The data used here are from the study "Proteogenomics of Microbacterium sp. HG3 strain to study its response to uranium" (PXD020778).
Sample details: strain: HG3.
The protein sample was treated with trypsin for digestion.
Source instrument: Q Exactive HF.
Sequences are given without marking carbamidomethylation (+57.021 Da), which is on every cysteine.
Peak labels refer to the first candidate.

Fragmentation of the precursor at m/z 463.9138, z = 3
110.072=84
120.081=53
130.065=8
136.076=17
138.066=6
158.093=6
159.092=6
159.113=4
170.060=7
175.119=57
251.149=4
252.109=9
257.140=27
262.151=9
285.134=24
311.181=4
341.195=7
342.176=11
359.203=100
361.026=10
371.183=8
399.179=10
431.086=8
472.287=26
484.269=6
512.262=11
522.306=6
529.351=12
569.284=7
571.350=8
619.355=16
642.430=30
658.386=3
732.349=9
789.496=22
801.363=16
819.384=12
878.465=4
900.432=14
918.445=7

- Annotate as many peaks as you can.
  y1 = 175.119, y2 = 262.151, y3 = 359.203, y4 = 472.287, y5 = 571.350, y6 = 658.386, y8 = 878.465, b4 = 399.179, b5 = 512.262, b6 = 569.284, b7 = 732.349, b8 = 819.384, b9 = 918.445, y1-NH3 = 158.093, y3-H2O = 341.195, y3-NH3 = 342.176, b8-H2O = 801.363, b9-H2O = 900.432, a4 = 371.183, a5 = 484.269, int(HI) = 251.149, int(GGH) = 252.109, H immonium = 110.072, F immonium = 120.081, Y immonium = 136.076

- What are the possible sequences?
  FGGHIGYSVIPSR, 0.99

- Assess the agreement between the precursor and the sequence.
  Calc. m/z 463.9140, error -0.4 ppm.

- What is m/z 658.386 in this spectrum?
  The ion observed at m/z 658.386 is y6. It represents the last 6 residues (SVIPSR), charge 1+.